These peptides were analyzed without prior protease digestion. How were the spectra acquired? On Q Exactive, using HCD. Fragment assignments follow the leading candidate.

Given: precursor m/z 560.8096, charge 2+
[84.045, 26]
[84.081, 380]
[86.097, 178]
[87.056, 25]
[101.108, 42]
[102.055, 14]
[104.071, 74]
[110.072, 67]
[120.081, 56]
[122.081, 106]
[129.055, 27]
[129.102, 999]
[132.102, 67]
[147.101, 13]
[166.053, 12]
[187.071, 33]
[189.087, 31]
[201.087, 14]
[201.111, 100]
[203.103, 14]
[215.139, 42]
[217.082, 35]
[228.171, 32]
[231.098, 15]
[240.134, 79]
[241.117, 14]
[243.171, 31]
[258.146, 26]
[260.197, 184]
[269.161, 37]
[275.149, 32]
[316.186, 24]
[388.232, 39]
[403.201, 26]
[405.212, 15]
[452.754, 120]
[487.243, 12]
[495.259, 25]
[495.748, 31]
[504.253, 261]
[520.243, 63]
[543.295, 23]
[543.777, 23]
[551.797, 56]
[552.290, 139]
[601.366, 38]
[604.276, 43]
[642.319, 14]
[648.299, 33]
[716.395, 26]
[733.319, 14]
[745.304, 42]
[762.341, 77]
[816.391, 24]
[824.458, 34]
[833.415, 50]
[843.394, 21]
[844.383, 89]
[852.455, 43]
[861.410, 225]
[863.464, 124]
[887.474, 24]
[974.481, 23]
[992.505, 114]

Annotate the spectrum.
132.102 (y1), 260.197 (y2), 601.366 (y5), 716.395 (y6), 863.464 (y7), 992.505 (y8), 258.146 (b2), 405.212 (b3), 520.243 (b4), 648.299 (b5), 762.341 (b6), 861.410 (b7), 495.259 (b8 2+), 243.171 (y2-NH3), 240.134 (b2-H2O), 241.117 (b2-NH3), 843.394 (b7-H2O), 844.383 (b7-NH3), 101.108 (a1), 833.415 (a7), 551.797 (precursor-H2O 2+), 552.290 (precursor-NH3 2+), 84.045 (imm(E-H2O)), 84.081 (imm(K-NH3)), 86.097 (imm(L/I)), 87.056 (imm(N)), 102.055 (imm(E)), 120.081 (imm(F))

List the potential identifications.
KEFDQNVKL
Chance of being right: 0.90